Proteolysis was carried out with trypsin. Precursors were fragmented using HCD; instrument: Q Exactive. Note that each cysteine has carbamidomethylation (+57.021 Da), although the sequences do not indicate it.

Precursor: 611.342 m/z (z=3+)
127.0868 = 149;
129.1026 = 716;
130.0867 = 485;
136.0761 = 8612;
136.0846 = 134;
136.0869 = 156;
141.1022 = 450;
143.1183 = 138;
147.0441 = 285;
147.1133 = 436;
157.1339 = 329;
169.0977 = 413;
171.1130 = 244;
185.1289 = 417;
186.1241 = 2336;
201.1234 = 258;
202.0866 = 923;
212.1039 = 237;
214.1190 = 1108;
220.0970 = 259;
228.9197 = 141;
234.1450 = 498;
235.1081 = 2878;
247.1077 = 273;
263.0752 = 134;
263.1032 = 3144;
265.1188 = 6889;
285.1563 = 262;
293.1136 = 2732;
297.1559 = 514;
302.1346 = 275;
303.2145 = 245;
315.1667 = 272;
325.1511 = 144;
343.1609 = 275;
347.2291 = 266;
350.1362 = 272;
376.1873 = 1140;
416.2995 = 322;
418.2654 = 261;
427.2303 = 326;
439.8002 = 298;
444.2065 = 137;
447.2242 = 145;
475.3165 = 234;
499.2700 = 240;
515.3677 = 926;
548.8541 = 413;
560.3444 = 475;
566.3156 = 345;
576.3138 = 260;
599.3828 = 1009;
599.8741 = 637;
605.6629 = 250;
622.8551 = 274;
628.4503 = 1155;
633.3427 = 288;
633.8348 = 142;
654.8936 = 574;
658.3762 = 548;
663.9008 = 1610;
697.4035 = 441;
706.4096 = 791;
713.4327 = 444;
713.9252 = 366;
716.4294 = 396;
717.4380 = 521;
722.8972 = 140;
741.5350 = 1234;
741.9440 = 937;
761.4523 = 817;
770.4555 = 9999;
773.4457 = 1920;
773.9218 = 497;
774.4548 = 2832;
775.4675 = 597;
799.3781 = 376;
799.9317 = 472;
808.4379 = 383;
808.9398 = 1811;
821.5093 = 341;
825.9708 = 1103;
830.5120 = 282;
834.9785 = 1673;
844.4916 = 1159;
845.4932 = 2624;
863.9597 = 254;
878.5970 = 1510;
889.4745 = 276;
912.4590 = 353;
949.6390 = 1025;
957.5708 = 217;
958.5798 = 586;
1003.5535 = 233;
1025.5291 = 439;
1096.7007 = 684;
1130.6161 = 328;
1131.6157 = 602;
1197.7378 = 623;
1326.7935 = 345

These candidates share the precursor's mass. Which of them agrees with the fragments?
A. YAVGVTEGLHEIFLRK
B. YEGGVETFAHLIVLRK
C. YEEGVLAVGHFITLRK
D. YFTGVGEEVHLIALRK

B fits best. Counting the matched b and y ions gives 5 for A, 22 for B, 6 for C and 7 for D.

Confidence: 99%
Peak identities: {"y1-H2O": 129.10, "y1-NH3": 130.09, "Y immonium": 136.08, "y1": 147.11, "GGV internal": 214.12, "a2": 265.12, "b2": 293.11, "y2": 303.21, "EGGV internal": 343.16, "b3": 350.14, "y3": 416.30, "y7 2+": 439.80, "y8 2+": 475.32, "y4": 515.37, "y9 2+": 548.85, "y10 2+": 599.38, "parent-NH3 3+": 605.66, "y5": 628.45, "y11-H2O 2+": 654.89, "y11 2+": 663.90, "y12 2+": 713.43, "y6": 741.54, "y13 2+": 741.94, "y14-H2O 2+": 761.45, "y14 2+": 770.46, "y15-H2O 2+": 825.97, "y15 2+": 834.98, "y7": 878.60, "y8": 949.64, "y9": 1096.70, "y10": 1197.74, "y11": 1326.79}
Likely interfering peptide: DFLAGGVAAAISK/2 at m/z 610.34, with y2 234.15, b2 263.10, y3 347.23, b3 376.19, y4 418.27, b4 447.22, y6 560.34, y8 716.43, y10 844.49, y11 957.57